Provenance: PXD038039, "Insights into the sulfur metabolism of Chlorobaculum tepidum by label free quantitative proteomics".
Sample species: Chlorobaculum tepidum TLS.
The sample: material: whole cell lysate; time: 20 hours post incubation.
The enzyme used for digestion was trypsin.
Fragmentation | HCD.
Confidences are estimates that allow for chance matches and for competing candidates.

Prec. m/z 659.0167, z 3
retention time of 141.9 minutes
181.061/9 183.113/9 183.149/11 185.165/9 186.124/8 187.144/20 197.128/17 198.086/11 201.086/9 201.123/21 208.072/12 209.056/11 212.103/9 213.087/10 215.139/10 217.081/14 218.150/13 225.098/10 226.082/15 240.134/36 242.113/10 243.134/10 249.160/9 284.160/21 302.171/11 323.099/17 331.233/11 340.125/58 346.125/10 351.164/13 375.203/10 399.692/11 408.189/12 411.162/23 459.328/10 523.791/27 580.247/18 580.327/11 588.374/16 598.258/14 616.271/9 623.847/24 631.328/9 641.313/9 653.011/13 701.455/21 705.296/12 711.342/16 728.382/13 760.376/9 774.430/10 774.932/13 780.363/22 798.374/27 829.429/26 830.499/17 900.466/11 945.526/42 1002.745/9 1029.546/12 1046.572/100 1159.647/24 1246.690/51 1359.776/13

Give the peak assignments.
{"218.15": "y2+", "331.23": "y3+", "459.33": "y4+", "588.37": "y5+", "701.46": "y6+", "830.50": "y7+", "945.53": "y8+", "1046.57": "y9+", "523.79": "y9++", "1159.65": "y10+", "580.33": "y10++", "1246.69": "y11+", "623.85": "y11++", "1359.78": "y12+", "774.43": "y14++", "616.27": "b6+", "201.12": "y2-NH3+", "1029.55": "y9-NH3+", "225.10": "b2-H2O+", "226.08": "b2-NH3+", "340.13": "b3-NH3+", "411.16": "b4-NH3+", "598.26": "b6-H2O+", "711.34": "b7-H2O+", "798.37": "b8-H2O+", "653.01": "p-H2O+++", "187.14": "int(TI-CO)", "197.13": "int(TI-H2O)", "215.14": "int(TI)", "217.08": "int(TD)", "243.13": "int(EL)", "284.16": "int(STI-H2O)", "302.17": "int(STI)", "346.13": "int(TDE)", "774.93": "y14++ M+1"}

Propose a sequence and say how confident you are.
QNNASTISITDELEKLAK
Match probability: 0.99
Alternatives: none in contention

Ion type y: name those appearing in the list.
y2, y3, y4, y5, y6, y7, y8, y9, y10, y11, y12 and y14.